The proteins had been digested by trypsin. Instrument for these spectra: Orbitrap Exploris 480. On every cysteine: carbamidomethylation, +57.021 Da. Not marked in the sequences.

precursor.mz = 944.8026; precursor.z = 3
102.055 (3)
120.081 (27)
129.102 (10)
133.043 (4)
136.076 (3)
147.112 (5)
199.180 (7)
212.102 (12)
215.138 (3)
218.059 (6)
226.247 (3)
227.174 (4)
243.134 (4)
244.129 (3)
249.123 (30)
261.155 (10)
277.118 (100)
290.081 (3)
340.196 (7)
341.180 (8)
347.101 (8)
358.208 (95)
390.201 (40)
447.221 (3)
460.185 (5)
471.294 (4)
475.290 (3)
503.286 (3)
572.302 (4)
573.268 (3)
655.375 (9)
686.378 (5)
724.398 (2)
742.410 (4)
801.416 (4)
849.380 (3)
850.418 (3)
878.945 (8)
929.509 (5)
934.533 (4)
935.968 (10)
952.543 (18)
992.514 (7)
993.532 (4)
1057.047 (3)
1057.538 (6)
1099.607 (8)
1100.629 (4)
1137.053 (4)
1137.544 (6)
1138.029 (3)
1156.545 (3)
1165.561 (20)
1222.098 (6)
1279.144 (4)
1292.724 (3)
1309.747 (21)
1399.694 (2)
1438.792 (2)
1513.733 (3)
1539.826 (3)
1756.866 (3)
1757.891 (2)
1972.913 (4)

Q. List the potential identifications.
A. FELLGCELNGCTEPLGLKDNTIPNK
P(correct): 0.99

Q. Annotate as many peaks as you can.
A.
mz,ion
102.06,Imm-E
120.08,Imm-F
129.10,y1-H2O
133.04,Imm-C(cam)
147.11,y1
199.18,int LL-CO
212.10,int PN
215.14,int TI
218.06,int GC
227.17,int LL
243.13,int EL
244.13,y2-NH3
249.12,a2
261.16,y2
277.12,b2
290.08,int CE
340.20,y3-H2O
341.18,y3-NH3
347.10,int GCE
358.21,y3
390.20,b3
460.19,int LGCE
471.29,y4
475.29,a4
503.29,b4
655.38,y12^2
686.38,y6
801.42,y7
849.38,b7
878.95,y16^2
929.51,y8
935.97,y17^2
992.51,y18^2
1099.61,y10
1137.05,y20^2
1156.55,y21-H2O^2
1165.56,y21^2
1222.10,y22^2
1292.72,y12-NH3
1309.75,y12
1438.79,y13
1539.83,y14
1756.87,y16

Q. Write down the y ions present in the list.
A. y1, y2, y3, y4, y6, y7, y8, y10, y12, y13, y14, y16, y17, y18, y20, y21 and y22.

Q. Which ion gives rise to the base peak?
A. Ion b2 is the peak at m/z 277.118: the first 2 residues (FE), charge 1+.